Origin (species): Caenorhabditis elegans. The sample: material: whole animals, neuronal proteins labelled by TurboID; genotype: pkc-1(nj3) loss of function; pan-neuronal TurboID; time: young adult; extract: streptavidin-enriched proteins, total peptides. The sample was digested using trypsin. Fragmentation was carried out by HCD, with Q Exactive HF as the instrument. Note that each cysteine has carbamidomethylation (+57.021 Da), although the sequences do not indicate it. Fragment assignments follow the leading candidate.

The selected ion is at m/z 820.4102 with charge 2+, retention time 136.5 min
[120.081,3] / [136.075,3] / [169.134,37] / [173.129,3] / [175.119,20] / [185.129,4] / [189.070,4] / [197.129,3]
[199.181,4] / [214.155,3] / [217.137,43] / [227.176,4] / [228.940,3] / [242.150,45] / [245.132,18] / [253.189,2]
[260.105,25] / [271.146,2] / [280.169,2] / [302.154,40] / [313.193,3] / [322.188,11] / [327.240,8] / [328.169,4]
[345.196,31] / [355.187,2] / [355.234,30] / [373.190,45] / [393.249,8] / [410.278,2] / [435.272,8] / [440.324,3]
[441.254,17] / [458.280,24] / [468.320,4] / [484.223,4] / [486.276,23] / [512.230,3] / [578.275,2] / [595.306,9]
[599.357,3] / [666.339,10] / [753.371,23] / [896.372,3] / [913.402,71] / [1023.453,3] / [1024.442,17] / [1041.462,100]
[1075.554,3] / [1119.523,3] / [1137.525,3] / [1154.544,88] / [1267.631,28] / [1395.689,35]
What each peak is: y8 (1041.462); y9 (1154.544); y7 (913.402); b4 (373.190); int LQ (242.150); a2 (217.137); b3 (302.154); y12 (1395.689); a4 (345.196); int LLQ (355.234); y10 (1267.631); int MGA (260.105); a5 (458.280); b5 (486.276); y6 (753.371); y1 (175.119); b2 (245.132); y8-NH3 (1024.442); y2 (322.188); y5 (666.339); y4 (595.306); y3 (435.272); int LL (227.176); int LL-CO (199.181); int MG (189.070); int AL (185.129); y7-NH3 (896.372); b6 (599.357); int LQ-CO (214.155); immonium F (120.081); y9-NH3 (1137.525); y8-H2O^2+ (512.230); y8-H2O (1023.453); y4-NH3 (578.275)
ID: LMGALLQCSACLFR 0.99
Modifications: only the fixed ones | Precursor mass error: +0.9 ppm | Bond coverage: 12 of 13 | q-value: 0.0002 | Protein match: Glutamate decarboxylase 1 (unc-25, G5EDB7) | Residues: 321-334 | Order not shown by the fragments: L1-M2